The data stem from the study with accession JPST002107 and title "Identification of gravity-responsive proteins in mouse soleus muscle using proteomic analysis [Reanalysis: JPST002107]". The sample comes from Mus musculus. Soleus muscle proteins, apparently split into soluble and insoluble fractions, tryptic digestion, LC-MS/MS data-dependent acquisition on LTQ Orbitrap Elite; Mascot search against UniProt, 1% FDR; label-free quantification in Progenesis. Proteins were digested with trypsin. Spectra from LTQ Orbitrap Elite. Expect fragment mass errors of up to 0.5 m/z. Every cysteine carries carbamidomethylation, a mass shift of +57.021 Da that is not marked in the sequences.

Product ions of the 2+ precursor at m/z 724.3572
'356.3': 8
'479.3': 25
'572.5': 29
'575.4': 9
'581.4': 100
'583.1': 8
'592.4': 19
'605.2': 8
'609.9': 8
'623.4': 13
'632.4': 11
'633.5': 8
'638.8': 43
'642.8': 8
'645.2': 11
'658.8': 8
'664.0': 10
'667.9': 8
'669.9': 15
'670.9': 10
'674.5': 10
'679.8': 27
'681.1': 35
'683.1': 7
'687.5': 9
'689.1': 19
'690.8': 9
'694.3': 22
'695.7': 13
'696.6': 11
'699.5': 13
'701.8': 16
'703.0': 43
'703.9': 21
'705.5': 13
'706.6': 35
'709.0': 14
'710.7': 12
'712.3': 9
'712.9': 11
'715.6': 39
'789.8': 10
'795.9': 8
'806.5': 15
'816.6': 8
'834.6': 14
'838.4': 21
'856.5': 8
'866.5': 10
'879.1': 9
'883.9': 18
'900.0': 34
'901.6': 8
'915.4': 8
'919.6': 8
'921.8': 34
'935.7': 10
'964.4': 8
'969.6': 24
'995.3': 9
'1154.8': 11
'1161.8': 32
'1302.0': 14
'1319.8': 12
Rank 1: [+43.0058]-GADPEETILNAFK
Est. probability: 0.80
Competing matches: something unlisted (0.20)
Measured neutral mass: 1446.700 Da
Annotation: 581.4 = y10²⁺, 638.8 = y11²⁺, 715.6 = parent-H2O²⁺, 1161.8 = y10, 479.3 = y4, 969.6 = b9, 838.4 = b8-H2O, 592.4 = y5, 806.5 = y7, 705.5 = y6, 674.5 = y12²⁺, 935.7 = y8, 575.4 = y5-NH3, 856.5 = b8, 356.3 = a4